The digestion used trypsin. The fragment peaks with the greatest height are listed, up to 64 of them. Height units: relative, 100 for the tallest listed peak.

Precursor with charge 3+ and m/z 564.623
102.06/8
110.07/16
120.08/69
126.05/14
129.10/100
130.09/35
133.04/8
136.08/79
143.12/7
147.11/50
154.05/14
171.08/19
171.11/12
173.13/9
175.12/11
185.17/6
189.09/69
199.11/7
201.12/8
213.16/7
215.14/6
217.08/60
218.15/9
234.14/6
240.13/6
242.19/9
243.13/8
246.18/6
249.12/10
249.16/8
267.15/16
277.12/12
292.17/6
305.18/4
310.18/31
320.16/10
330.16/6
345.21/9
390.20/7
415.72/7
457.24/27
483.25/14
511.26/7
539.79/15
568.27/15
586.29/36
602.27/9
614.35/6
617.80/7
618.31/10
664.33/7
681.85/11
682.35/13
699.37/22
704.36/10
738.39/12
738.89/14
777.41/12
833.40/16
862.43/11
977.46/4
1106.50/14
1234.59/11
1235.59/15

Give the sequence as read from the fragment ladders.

Precursor m/z 564.623 at 3+ works out to 1690.847 Da neutral mass.

y ions read from the C-terminal end; the starting point is water plus a proton (19.018):
y1 147.11: +128.09 = K
y2 310.18: +163.07 = Y
y3 457.24: +147.06 = F
y4 586.29: +129.05 = E
y5 699.37: +113.08 = L/I
y6 862.43: +163.06 = Y
y7 977.46: +115.03 = D
y8 1106.50: +129.04 = E
y9 1234.59: +128.09 = K
Step from the last y ion to MH+: 457.26 = residues not identified by this step

The b-ion series, read from the N-terminus, with a start of 1.007 (one proton):
b2 217.08: +216.07 = a gap that fits D + T, or E + S (order open)
b3 330.16: +113.08 = L/I

Joining the ladders at b 330.16 and y 1234.59: 128.11 = K

Result: [216.07]LKKEDYLEFYK, incomplete where a mass is shown. Leu and Ile weigh the same, so both are written L.

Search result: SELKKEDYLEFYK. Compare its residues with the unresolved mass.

Gap 216.07 -> SE (216.075)
Calculated mass 1690.845 Da; observed 1690.847 Da.

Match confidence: near certain
Peak assignments: 102.06 = imm E, 120.08 = imm F, 129.10 = y1-18, 130.09 = y1-17, 136.08 = imm Y, 147.11 = y1, 189.09 = a2, 215.14 = int(EL-28), 217.08 = b2, 242.19 = int(LK), 243.13 = int(EL), 249.12 = int(EF-28), 277.12 = int(EF), 292.17 = y2-18, 310.18 = y2, 330.16 = b3, 390.20 = int(LEF), 415.72 = b7(2+), 457.24 = y3, 568.27 = y4-18, 586.29 = y4, 617.80 = y9(2+), 618.31 = b10(2+), 681.85 = y10(2+), 682.35 = y5-17, 699.37 = y5, 738.39 = y11(2+), 738.89 = y11(2+)+i, 862.43 = y6, 977.46 = y7, 1106.50 = y8, 1234.59 = y9, 1235.59 = y9+i